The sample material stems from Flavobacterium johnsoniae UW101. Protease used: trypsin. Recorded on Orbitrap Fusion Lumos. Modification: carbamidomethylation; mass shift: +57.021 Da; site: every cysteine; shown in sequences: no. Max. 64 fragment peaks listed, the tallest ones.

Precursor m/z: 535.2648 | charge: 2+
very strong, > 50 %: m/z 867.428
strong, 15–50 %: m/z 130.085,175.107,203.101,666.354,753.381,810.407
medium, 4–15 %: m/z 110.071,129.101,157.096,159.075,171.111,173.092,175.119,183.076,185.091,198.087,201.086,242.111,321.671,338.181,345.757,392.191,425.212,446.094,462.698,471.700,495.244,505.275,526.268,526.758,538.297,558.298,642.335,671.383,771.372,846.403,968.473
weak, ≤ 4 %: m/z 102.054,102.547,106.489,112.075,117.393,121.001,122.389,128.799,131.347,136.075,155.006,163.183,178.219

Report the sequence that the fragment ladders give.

The precursor ion at m/z 535.2648 carries charge 2+, so its neutral mass is 1068.515 Da.

y ladder, starting at 19.018 for water plus a proton, read from the C-terminus:
y1 175.119: +156.101 = R
y2 338.181: +163.062 = Y
y3 425.212: +87.031 = S
y4 538.297: +113.085 = L/I
y ion 666.354: +128.057 = a gap, perhaps Q, or A + G
y ion 753.381: +87.027 = S
y ion 810.407: +57.026 = G
y ion 867.428: +57.021 = G
y ion 968.473: +101.045 = T
MH+ minus the last y ion: 101.05 = T

The steps fix TTGGS{128.057}LSYR, where a mass stands for residues that they leave open. Leu and Ile weigh the same, so both are written L.

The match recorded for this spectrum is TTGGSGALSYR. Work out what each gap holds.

GA weighs 128.059, for the gap of 128.057.
Whole peptide: calculated 1068.520 Da, measured 1068.515.

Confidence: 0.99
Peaks accounted for: 136.075 (immonium Y), 159.075 (internal-TG), 175.107 (a2), 175.119 (y1), 185.091 (b2-18), 203.101 (b2), 242.111 (b3-18), 338.181 (y2), 425.212 (y3), 526.758 (precursor-17^2+), 538.297 (y4), 666.354 (y6), 753.381 (y7), 810.407 (y8), 867.428 (y9), 968.473 (y10)